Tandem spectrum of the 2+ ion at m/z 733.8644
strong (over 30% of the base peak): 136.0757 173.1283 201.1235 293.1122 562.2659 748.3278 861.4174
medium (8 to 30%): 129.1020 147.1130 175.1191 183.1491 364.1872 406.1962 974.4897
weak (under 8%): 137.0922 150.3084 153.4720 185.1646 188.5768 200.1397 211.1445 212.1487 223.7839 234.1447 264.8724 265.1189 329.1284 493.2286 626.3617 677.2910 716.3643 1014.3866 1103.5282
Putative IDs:
#1 SLYELLADPC[Carbamidomethyl]ASK - firm, 99%
Mods: carbamidomethylation on C10; Monoisotopic mass: 1465.7123 Da; Mass error: +1.3 ppm; Protein match: DUF7508 domain-containing protein (NVIE_014070, A0A060HQ16); Protein's organism: Nitrososphaera viennensis; Precursor neutral mass: 1465.714 Da
Assignments: y1-H2O+ at 129.1020; immonium Y at 136.0757; y1+ at 147.1130; a2+ at 173.1283; b2+ at 201.1235; y2+ at 234.1447; int(YE-CO) at 265.1189; int(YE) at 293.1122; int(PC[Carbamidomethyl]A) at 329.1284; b3+ at 364.1872; int(LYE) at 406.1962; b4+ at 493.2286; y5+ at 562.2659; y6+ at 677.2910; y7+ at 748.3278; y8+ at 861.4174; y9+ at 974.4897; y10+ at 1103.5282

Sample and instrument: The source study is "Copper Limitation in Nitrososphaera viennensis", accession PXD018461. The sample was obtained from Nitrososphaera viennensis EN76. Conditions of this sample: strain: EN76; material: cells; treatment: copper limitation (TETA chelator); time: 13 days; extract: TRIzol protein extract. enzyme=trypsin. Analysis was carried out on Q Exactive Plus. These are deconvoluted peaks, so an ion of higher charge, the precursor included, can appear at its 1+ m/z.